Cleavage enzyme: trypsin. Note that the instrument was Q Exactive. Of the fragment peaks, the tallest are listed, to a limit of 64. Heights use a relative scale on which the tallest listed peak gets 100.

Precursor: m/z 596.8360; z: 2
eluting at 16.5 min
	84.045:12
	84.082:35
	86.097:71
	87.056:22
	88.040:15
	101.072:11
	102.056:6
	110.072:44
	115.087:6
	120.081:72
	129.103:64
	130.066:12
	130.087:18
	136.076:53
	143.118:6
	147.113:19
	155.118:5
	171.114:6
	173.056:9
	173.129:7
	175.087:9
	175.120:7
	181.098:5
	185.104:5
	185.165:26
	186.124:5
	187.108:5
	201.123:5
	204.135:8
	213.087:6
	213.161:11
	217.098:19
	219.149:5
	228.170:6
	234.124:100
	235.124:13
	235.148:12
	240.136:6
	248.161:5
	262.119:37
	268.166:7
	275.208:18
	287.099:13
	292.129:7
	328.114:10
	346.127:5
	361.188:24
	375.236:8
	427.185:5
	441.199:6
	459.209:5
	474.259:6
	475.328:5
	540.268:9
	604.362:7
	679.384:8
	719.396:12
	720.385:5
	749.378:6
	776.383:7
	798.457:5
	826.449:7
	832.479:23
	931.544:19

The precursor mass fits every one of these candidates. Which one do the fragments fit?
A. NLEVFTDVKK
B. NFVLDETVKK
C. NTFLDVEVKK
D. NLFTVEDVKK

NFVLDETVKK (B).

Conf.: 0.99
Peak labels: [(84.045, "imm E-H2O"), (84.082, "imm K-NH3"), (86.097, "imm L/I"), (87.056, "a1"), (88.040, "imm D"), (102.056, "imm E"), (120.081, "imm F"), (129.103, "y1-H2O"), (130.087, "y1-NH3"), (147.113, "y1"), (173.129, "TV-CO internal"), (185.165, "VL-CO internal"), (201.123, "TV internal"), (213.161, "VL internal"), (228.170, "VK internal"), (234.124, "a2"), (262.119, "b2"), (275.208, "y2"), (328.114, "DET-H2O internal"), (346.127, "DET internal"), (361.188, "b3"), (459.209, "LDET internal"), (475.328, "y4"), (604.362, "y5"), (719.396, "y6"), (832.479, "y7"), (931.544, "y8")]